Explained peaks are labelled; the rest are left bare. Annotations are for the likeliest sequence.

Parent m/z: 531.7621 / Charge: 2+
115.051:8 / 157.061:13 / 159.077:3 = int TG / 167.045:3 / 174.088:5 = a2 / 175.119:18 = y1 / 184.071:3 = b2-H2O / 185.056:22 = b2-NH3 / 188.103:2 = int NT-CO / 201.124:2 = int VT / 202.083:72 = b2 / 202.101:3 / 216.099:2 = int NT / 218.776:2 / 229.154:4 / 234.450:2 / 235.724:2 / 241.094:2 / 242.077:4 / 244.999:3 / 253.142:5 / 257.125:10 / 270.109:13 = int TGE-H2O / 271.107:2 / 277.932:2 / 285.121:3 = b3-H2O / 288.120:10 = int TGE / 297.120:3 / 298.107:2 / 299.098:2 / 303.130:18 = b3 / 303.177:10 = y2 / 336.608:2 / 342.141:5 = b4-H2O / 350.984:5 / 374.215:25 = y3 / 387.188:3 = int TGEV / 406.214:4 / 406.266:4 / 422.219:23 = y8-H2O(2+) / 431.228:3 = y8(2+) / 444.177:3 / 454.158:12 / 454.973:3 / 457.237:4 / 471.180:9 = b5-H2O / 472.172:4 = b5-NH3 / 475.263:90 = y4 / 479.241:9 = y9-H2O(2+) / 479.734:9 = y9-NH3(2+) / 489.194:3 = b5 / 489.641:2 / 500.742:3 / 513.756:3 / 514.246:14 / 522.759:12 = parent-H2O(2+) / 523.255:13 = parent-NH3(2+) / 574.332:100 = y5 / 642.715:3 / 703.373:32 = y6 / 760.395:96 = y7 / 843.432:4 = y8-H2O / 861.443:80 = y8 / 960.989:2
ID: SNTGEVTAQR
Probability correct: 99%
Mods: none | Molecular formula: C41H71N15O18 | Calculated mass: 1061.5102 Da | Mass error: -0.5 ppm | Explained intensity: 84% | Protein match: Protocadherin-12 (PCDH12, Q9NPG4) | Residues: 512-521 | Order not shown by the fragments: S1-N2

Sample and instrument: Sample origin: Homo sapiens. Fragmentation type: HCD.